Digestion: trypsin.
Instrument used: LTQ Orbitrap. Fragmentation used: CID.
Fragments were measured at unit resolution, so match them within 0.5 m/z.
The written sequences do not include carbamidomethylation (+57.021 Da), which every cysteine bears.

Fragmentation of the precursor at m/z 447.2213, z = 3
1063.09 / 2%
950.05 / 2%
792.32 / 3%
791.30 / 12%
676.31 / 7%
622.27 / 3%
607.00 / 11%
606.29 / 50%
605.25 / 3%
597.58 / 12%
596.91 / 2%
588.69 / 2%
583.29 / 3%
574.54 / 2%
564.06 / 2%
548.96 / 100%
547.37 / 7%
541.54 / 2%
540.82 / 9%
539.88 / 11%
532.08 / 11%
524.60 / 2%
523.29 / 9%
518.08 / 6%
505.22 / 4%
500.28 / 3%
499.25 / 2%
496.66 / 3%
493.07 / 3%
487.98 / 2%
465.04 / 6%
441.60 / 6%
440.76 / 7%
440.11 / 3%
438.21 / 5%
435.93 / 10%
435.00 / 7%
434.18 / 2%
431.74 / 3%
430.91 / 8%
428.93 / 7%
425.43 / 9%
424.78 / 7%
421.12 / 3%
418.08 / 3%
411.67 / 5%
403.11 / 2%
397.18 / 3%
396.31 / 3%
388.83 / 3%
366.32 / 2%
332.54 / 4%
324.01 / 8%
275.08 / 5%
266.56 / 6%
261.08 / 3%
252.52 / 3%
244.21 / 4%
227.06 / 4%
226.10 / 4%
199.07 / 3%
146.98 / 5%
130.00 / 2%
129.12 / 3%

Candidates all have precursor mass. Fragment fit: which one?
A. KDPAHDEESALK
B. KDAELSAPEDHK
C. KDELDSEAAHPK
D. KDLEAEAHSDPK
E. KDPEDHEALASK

Choice A (KDPAHDEESALK). For the b and y ions, the match counts are 17 for A, 5 for B, 7 for C, 6 for D and 9 for E.

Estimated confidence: 99%
Matched peaks: 146.98 is y1+; 226.10 is b2-H2O+; 227.06 is b2-NH3+; 244.21 is b2+; 396.31 is y7++; 397.18 is b7++; 418.08 is y4+; 500.28 is y9++; 505.22 is b9++; 539.88 is y10-H2O++; 547.37 is y5+; 548.96 is y10++; 597.58 is b11++ or y11-H2O++; 606.29 is y11++; 676.31 is y6+; 791.30 is y7+; 792.32 is y7+ M+1